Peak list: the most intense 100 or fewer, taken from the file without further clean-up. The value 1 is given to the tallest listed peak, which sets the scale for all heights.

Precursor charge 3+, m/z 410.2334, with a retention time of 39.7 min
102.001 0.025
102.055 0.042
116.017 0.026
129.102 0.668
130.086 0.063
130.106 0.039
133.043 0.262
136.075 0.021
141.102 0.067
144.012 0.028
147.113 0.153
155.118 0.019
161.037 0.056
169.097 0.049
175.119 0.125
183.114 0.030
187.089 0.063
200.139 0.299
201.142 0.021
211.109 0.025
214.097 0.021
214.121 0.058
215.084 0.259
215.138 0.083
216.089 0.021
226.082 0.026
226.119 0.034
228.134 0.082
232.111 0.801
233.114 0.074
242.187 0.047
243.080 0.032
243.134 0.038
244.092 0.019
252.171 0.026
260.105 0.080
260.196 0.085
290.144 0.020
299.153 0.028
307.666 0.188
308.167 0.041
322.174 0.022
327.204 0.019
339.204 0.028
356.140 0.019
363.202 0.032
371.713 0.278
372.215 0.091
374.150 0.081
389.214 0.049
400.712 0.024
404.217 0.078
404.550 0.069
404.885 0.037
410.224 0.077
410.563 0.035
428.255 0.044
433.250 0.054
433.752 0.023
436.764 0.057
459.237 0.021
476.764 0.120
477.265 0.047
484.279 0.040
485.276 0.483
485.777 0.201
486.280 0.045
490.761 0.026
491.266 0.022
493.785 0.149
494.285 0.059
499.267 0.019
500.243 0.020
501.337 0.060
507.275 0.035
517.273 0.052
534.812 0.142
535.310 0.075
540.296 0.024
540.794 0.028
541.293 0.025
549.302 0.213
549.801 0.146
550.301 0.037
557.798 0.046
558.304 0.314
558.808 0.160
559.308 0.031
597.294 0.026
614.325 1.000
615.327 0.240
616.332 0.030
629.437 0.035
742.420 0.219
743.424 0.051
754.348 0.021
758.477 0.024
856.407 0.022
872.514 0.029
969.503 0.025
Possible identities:
1. LENNEKLQIK	very high
Modified residues: none
Explained intensity: 35%
Bond coverage: 8 of 9
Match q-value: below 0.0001
Precursor neutral mass: 1227.678 Da
Residues whose order the peaks leave open: L7-Q8
Fragment ions: 129.102 = y1-H2O | 485.276 = y8-NH3++ | 558.304 = y9++ | 549.302 = y9-H2O++ | 485.777 = y8-NH3++ iso1 | 558.808 = y9++ iso1 | 147.113 = y1 | 493.785 = y8++ | 549.801 = y9-H2O++ iso1 | 260.196 = y2 | 215.138 = a2 | 130.086 = y1-NH3 | 501.337 = y4 | 494.285 = y8++ iso1 | 436.764 = y7++ | 242.187 = y2-H2O | 486.280 = y8-NH3++ iso2 | 428.255 = y7-NH3++ | 102.055 = E immonium | 130.106 = y1-H2O iso1 | 243.134 = b2 | 550.301 = y9-H2O++ iso2 | 629.437 = y5 | 559.308 = y9++ iso2 | 872.514 = y7 | 969.503 = b8 | 758.477 = y6

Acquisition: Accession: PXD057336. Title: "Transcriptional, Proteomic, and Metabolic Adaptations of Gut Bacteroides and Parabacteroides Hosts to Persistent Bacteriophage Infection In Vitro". Protein digestion was performed with trypsin. Data were collected with HCD fragmentation on Orbitrap Exploris 480.